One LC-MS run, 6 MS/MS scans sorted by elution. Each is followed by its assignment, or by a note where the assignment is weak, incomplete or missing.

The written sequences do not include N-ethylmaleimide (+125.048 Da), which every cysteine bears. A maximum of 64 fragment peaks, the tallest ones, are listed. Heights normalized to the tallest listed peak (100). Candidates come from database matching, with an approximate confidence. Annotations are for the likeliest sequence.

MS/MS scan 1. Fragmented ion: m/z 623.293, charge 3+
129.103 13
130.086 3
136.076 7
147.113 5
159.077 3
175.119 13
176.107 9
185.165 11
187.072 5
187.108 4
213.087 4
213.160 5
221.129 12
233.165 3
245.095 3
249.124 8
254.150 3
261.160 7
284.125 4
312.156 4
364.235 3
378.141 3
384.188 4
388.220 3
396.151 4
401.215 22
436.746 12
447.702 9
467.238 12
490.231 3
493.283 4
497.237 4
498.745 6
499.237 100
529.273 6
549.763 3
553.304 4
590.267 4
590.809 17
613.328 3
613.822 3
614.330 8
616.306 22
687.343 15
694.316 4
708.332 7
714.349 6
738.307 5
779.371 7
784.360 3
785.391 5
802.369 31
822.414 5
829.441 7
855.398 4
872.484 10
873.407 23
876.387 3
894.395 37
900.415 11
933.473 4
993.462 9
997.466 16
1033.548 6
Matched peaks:
m/z 175.12: y1
m/z 401.22: y3
m/z 529.27: y4
m/z 616.31: y5
m/z 687.34: y6
m/z 802.37: y7
m/z 873.41: y8
m/z 855.40: y16^2+
m/z 708.33: b7
m/z 779.37: b8
m/z 894.40: b9
m/z 447.70: b9^2+
m/z 993.46: b10
m/z 497.24: b10^2+
m/z 590.27: b12^2+
m/z 384.19: y3-NH3
m/z 784.36: y7-H2O
m/z 876.39: b9-H2O
m/z 129.10: a2
Proposed sequence: GVGHDLEADVADASQPER as its M+2 isotope
P(correct): 99%
Mods: none
Backbone bonds with an ion: 11 of 17
Order taken from the database: G1-V2, G3-E7, P16-E17

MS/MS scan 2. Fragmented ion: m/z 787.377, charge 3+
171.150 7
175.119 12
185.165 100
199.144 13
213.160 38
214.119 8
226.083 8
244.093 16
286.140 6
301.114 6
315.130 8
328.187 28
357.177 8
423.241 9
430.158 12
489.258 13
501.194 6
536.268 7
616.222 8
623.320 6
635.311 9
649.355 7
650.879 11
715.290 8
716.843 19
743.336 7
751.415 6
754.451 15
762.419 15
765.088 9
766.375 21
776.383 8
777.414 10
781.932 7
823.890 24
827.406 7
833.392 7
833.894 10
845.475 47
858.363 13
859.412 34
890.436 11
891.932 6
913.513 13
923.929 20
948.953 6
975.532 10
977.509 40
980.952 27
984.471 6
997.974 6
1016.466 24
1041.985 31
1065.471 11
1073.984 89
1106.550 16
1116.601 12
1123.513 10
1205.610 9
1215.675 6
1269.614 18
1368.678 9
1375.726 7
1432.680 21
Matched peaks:
m/z 175.12: y1
m/z 623.32: y5
m/z 751.42: y6
m/z 977.51: y8
m/z 489.26: y8^2+
m/z 1106.55: y9
m/z 1269.61: y10
m/z 635.31: y10^2+
m/z 1432.68: y11
m/z 716.84: y11^2+
m/z 766.38: y12^2+
m/z 823.89: y13^2+
m/z 859.41: y14^2+
m/z 923.93: y15^2+
m/z 980.95: y16^2+
m/z 1016.47: y17^2+
m/z 1073.98: y18^2+
m/z 1123.51: y19^2+
m/z 213.16: b2
m/z 328.19: b3
m/z 913.51: y8-CH4SO
m/z 1205.61: y10-CH4SO
m/z 1368.68: y11-CH4SO
m/z 827.41: y14-CH4SO^2+
m/z 891.93: y15-CH4SO^2+
m/z 948.95: y16-CH4SO^2+
m/z 984.47: y17-CH4SO^2+
m/z 1041.99: y18-CH4SO^2+
m/z 1065.47: y18-NH3^2+
m/z 185.17: a2
m/z 226.08: int(NE-H2O)
m/z 244.09: int(NE)
m/z 286.14: int(VDA)
m/z 301.11: int(DAN)
m/z 315.13: int(ANE)
m/z 430.16: int(DANE)
Proposed sequence: LVDANEADVYYEPEKTIM[+15.9949]SR as its M+1 isotope
P(correct): 99%
Mods: oxidation on M18
Backbone bonds with an ion: 15 of 19
Order taken from the database: P13-E14, T16-S19

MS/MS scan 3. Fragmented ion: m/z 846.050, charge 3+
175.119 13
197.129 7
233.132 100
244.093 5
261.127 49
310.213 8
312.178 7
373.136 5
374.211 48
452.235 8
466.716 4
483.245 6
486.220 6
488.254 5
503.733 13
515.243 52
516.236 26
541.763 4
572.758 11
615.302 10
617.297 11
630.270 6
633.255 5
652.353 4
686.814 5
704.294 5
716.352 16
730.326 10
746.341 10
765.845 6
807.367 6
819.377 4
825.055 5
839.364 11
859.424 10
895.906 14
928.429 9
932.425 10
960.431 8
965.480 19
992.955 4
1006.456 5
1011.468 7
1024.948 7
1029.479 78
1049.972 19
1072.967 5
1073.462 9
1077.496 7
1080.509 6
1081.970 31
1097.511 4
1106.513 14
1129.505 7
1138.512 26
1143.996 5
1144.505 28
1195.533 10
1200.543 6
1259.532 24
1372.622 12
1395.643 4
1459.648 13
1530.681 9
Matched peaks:
m/z 175.12: y1
m/z 312.18: y2
m/z 516.24: y4
m/z 615.30: y5
m/z 716.35: y6
m/z 932.43: y8
m/z 466.72: y8^2+
m/z 1029.48: y9
m/z 515.24: y9^2+
m/z 1144.51: y10
m/z 572.76: y10^2+
m/z 1259.53: y11
m/z 630.27: y11^2+
m/z 1372.62: y12
m/z 686.81: y12^2+
m/z 1459.65: y13
m/z 730.33: y13^2+
m/z 1530.68: y14
m/z 765.85: y14^2+
m/z 1006.46: b8
m/z 1077.50: b9
m/z 452.24: y4-CH4SO
m/z 652.35: y6-CH4SO
m/z 965.48: y9-CH4SO
m/z 1011.47: y9-H2O
m/z 483.25: y9-CH4SO^2+
m/z 1080.51: y10-CH4SO
m/z 1195.53: y11-CH4SO
m/z 1395.64: y13-CH4SO
m/z 373.14: int(NEE)
m/z 486.22: int(INEE)
Proposed sequence: MIINEELM[+31.9898]ASLDDPSETVGM[+15.9949]HR
P(correct): 50%
Lower-ranked matches: M[+31.9898]IINEELMASLDDPSETVGM[+15.9949]HR (30%)
The doubt is over which residue is modified.
Species: Drosophila melanogaster

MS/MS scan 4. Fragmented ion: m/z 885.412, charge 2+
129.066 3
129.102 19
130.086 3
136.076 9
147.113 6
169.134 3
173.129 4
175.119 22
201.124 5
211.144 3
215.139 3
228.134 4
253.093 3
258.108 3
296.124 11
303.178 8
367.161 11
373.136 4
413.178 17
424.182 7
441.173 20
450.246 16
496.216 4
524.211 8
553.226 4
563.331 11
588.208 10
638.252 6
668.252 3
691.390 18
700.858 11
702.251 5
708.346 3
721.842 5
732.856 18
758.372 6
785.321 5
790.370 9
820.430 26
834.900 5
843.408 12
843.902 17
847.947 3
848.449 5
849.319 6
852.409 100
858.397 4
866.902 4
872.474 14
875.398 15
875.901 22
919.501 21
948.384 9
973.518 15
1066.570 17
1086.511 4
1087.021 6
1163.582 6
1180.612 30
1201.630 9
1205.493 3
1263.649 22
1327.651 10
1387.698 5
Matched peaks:
m/z 175.12: y1
m/z 303.18: y2
m/z 450.25: y3
m/z 563.33: y4
m/z 691.39: y5
m/z 820.43: y6
m/z 919.50: y7
m/z 1066.57: y8
m/z 1180.61: y9
m/z 1327.65: y10
m/z 732.86: y11^2+
m/z 790.37: y12^2+
m/z 441.17: b4
m/z 588.21: b5
m/z 702.25: b6
m/z 849.32: b7
m/z 948.38: b8
m/z 1205.49: b10
m/z 1163.58: y9-NH3
m/z 1263.65: y10-CH4SO
m/z 700.86: y11-CH4SO^2+
m/z 758.37: y12-CH4SO^2+
m/z 524.21: b5-CH4SO
m/z 638.25: b6-CH4SO
m/z 785.32: b7-CH4SO
m/z 413.18: a4
m/z 852.41: prec-CH4SO^2+
m/z 875.40: prec-H2O^2+
m/z 875.90: prec-NH3^2+
m/z 253.09: int(DH)
m/z 258.11: int(EQ)
Proposed sequence: STDHM[+15.9949]NFVEQLFQR as its M+2 isotope
P(correct): 99%
Mods: oxidation on M5
Backbone bonds with an ion: 12 of 13
Order taken from the database: S1-T2

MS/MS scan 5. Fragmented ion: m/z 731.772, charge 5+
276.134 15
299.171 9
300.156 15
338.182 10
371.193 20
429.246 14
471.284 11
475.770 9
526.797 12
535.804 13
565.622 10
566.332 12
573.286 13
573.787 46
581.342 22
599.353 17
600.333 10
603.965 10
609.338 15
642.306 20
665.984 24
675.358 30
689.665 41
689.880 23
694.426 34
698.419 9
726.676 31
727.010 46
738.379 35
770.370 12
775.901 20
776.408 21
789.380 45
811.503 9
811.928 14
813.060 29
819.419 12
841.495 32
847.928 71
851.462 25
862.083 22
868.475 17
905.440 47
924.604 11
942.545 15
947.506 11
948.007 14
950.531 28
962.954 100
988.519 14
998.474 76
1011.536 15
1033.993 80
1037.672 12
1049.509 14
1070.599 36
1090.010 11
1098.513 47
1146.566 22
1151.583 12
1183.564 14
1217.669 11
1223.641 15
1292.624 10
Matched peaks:
m/z 738.38: y6
m/z 851.46: y7
m/z 988.52: y8
m/z 1151.58: y9
m/z 689.88: y11^2+
m/z 775.90: y13^2+
m/z 819.42: y14^2+
m/z 847.93: y15^2+
m/z 565.62: y15^3+
m/z 905.44: y16^2+
m/z 603.97: y16^3+
m/z 962.95: y17^2+
m/z 642.31: y17^3+
m/z 998.47: y18^2+
m/z 665.98: y18^3+
m/z 1033.99: y19^2+
m/z 689.67: y19^3+
m/z 1098.51: y20^2+
m/z 770.37: y21^3+
m/z 1183.56: y22^2+
m/z 789.38: y22^3+
m/z 813.06: y23^3+
m/z 1292.62: y24^2+
m/z 862.08: y24^3+
m/z 581.34: b5
m/z 694.43: b6
m/z 841.50: b7
m/z 942.55: b8
m/z 1070.60: b9
m/z 535.80: b9^2+
m/z 1217.67: b10
m/z 609.34: b10^2+
m/z 1090.01: y20-NH3^2+
m/z 526.80: b9-H2O^2+
m/z 600.33: b10-H2O^2+
m/z 276.13: int(QF)
m/z 300.16: int(GLE)
m/z 371.19: int(AGLE)
m/z 566.33: int(PLNQI)
m/z 776.41: y13^2+ 13C
Proposed sequence: KPLNQIFTQFAGLEAADDGSGDVKYHLGTYIER as its M+1 isotope
P(correct): 99%
Mods: none
Backbone bonds with an ion: 21 of 32
Species: Drosophila melanogaster
Order taken from the database: K1-Q5, G21-D22, V23-K24, G28-R33

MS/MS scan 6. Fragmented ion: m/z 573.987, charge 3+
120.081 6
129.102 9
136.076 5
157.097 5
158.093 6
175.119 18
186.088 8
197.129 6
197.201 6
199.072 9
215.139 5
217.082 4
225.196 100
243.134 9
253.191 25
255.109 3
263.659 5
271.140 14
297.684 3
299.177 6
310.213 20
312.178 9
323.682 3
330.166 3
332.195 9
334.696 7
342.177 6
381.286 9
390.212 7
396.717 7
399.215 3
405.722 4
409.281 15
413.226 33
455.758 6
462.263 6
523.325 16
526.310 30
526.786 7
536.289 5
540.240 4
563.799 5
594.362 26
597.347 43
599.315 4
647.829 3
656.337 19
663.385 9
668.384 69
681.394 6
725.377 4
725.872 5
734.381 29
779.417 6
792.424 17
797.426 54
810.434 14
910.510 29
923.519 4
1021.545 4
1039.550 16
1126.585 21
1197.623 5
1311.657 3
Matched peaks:
m/z 175.12: y1
m/z 312.18: y2
m/z 413.23: y3
m/z 526.31: y4
m/z 263.66: y4^2+
m/z 597.35: y5
m/z 299.18: y5^2+
m/z 668.38: y6
m/z 334.70: y6^2+
m/z 797.43: y7
m/z 399.22: y7^2+
m/z 910.51: y8
m/z 455.76: y8^2+
m/z 1039.55: y9
m/z 1126.59: y10
m/z 563.80: y10^2+
m/z 1197.62: y11
m/z 599.32: y11^2+
m/z 1311.66: y12
m/z 656.34: y12^2+
m/z 734.38: y14^2+
m/z 253.19: b2
m/z 310.21: b3
m/z 409.28: b4
m/z 523.33: b5
m/z 594.36: b6
m/z 681.39: b7
m/z 810.43: b8
m/z 923.52: b9
m/z 158.09: y1-NH3
m/z 779.42: y7-H2O
m/z 390.21: y7-H2O^2+
m/z 1021.55: y9-H2O
m/z 647.83: y12-NH3^2+
m/z 725.38: y14-H2O^2+
m/z 725.87: y14-NH3^2+
m/z 663.39: b7-H2O
m/z 792.42: b8-H2O
m/z 225.20: a2
m/z 381.29: a4
m/z 129.10: int(GV-CO)
m/z 157.10: int(GV)
m/z 186.09: int(NA)
m/z 197.13: int(LT-H2O)
m/z 199.07: int(SE-H2O)
m/z 215.14: int(LT)
m/z 217.08: int(SE)
m/z 243.13: int(EL)
m/z 271.14: int(GVN)
m/z 330.17: int(SEL)
m/z 342.18: int(GVNA)
Proposed sequence: [+26.0157]-LLGVNASELEAALTHR
P(correct): 85%
Mods: an acetaldehyde adduct on the N-terminus
Backbone bonds with an ion: 14 of 15
Order taken from the database: L1-L2

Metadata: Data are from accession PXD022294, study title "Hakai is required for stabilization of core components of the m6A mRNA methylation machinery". The origin of the sample is Drosophila melanogaster. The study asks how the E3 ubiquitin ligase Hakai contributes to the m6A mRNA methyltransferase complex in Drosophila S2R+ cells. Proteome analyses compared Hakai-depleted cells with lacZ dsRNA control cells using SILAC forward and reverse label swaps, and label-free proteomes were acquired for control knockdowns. S2R+ cells depleted by dsRNA over 6 days, MG132 for 6 h before RIPA lysis; SILAC heavy/light lysates mixed 1:1, in-gel trypsin digestion, C18 StageTips; LC-MS/MS on Q Exactive Plus, MaxQuant quantification. Proteins were proteolysed with trypsin. Instrument: Q Exactive Plus, HCD.